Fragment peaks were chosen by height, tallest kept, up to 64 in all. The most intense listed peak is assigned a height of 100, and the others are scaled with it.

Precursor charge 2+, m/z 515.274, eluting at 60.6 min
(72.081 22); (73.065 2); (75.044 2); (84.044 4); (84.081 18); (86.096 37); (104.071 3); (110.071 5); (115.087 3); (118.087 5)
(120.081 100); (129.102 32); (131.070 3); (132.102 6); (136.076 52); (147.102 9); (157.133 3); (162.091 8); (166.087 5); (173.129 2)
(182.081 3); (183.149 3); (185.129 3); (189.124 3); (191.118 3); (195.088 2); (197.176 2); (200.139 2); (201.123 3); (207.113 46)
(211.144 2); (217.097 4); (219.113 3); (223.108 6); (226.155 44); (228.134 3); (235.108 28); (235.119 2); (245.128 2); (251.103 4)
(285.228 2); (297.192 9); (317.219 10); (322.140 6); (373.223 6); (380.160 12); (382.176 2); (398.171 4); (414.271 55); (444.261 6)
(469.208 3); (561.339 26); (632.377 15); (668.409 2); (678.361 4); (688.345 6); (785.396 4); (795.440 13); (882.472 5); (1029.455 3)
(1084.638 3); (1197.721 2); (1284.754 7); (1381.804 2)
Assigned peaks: y1 at 118.087 | y2 at 189.124 | y3 at 317.219 | y4 at 414.271 | y5 at 561.339 | y6 at 632.377 | y7 at 795.440 | y8 at 882.472 | b2 at 235.108 | b3 at 398.171 | b4 at 469.208 | b2-H2O at 217.097 | b3-H2O at 380.160 | a2 at 207.113 | internal AF-CO at 191.118 | internal KA at 200.139 | internal AF at 219.113 | internal SY-CO at 223.108 | internal PK at 226.155 | internal FP at 245.128 | internal SY at 251.103 | internal PKA at 297.192 | internal SYA at 322.140 | internal FPK at 373.223 | internal YAF at 382.176 | internal AFPK at 444.261 | Imm-V at 72.081 | Imm-K-NH3 at 84.081 | Imm-F at 120.081 | Imm-Y at 136.076
Proposed peptide: FSYAFPKAV [firm]
Mods: none
Monoisotopic mass: 1028.5331 Da
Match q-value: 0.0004
Precursor neutral mass: 1028.533 Da
Residues whose order the peaks leave open: none

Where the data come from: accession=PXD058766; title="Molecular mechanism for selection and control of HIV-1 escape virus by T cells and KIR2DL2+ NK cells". The study covers Homo sapiens and Human immunodeficiency virus 1. The sample: strain: CD4.221-C*12:02; material: B lymphoblastoid cells; treatment: HIV-1 NL4-3 PolV472A infection; genotype: virus Pol V472A mutant; time: 3 days post infection; extract: HLA class I peptides (W6/32 immunoprecipitation); fraction: even fraction pool. Protease: none. Which instrument? Q Exactive HF.